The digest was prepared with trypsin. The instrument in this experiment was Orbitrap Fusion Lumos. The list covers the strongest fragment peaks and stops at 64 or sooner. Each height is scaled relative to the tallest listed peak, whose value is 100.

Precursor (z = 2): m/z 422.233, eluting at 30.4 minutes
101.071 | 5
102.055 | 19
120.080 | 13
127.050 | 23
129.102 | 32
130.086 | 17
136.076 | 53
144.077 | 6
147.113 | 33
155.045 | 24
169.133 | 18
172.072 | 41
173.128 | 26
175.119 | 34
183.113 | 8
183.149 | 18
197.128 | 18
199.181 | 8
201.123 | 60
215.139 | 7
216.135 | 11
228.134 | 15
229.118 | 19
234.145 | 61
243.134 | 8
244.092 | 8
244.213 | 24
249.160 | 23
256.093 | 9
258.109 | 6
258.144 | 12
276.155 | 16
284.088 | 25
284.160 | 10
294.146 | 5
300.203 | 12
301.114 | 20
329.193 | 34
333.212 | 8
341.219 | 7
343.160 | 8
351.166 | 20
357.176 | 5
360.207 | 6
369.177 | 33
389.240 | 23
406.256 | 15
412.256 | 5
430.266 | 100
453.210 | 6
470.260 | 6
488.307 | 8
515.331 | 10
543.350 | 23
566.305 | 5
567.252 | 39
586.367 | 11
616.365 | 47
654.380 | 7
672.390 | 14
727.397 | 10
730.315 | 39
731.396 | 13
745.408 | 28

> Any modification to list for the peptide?
The answer is no.

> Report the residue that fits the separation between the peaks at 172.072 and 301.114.
The interval measures 129.042 and matches glutamate (E), residue mass 129.043.

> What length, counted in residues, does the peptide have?
8 residues in total.

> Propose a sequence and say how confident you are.
GNELPVSK
How sure: 99%

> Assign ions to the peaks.
102.055 = imm(E) | 129.102 = y1-H2O | 130.086 = y1-NH3 | 144.077 = a2 | 147.113 = y1 | 155.045 = b2-NH3 | 172.072 = b2 | 216.135 = y2-H2O | 234.145 = y2 | 284.088 = b3-NH3 | 284.160 = int(PVS) | 301.114 = b3 | 333.212 = y3 | 357.176 = int(NEL) | 412.256 = y4-H2O | 430.266 = y4 | 543.350 = y5 | 654.380 = y6-H2O | 672.390 = y6